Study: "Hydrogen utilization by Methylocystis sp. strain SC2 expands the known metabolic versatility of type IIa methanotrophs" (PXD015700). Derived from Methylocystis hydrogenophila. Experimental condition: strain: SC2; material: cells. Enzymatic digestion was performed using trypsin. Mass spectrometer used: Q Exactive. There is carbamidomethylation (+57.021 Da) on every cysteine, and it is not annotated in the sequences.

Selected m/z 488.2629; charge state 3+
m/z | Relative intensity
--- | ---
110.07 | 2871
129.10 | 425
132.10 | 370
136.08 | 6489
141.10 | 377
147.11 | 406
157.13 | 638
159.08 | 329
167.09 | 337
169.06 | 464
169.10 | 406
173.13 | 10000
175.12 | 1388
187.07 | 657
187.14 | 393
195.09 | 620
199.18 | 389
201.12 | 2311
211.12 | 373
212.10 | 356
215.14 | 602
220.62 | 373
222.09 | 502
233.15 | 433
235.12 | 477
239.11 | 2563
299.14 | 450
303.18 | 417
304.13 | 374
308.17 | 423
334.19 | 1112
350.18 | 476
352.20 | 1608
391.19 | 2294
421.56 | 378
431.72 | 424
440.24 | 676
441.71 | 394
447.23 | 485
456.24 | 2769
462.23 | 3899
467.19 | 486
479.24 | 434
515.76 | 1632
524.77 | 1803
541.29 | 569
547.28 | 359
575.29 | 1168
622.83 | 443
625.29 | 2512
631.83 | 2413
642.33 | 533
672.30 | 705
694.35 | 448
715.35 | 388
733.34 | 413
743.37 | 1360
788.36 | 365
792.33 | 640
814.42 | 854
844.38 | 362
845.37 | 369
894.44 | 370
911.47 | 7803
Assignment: SLITHPATTTHQR (0.99)
Modified residues: none; Elemental formula: C62H103N21O20; Calculated monoisotopic mass: 1461.7688 Da; Error: -1.3 ppm; Bonds covered: 10 of 12; Order not fixed by the main ion series: S1-L2, A7-T8
Assigned peaks:
  175.12 y1
  303.18 y2
  440.24 y3
  220.62 y3++
  541.29 y4
  642.33 y5
  814.42 y7
  911.47 y8
  456.24 y8++
  524.77 y9++
  575.29 y10++
  631.83 y11++
  421.56 y11+++
  201.12 b2
  894.44 y8-NH3
  447.23 y8-H2O++
  515.76 y9-H2O++
  622.83 y11-H2O++
  173.13 a2
  141.10 int(PA-CO)
  169.10 int(PA)
  187.14 int(IT-CO)
  211.12 int(TH-CO)
  215.14 int(IT)
  235.12 int(HP)
  239.11 int(TH)
  334.19 int(ITH-H2O)
  352.20 int(ITH)
  110.07 imm(H)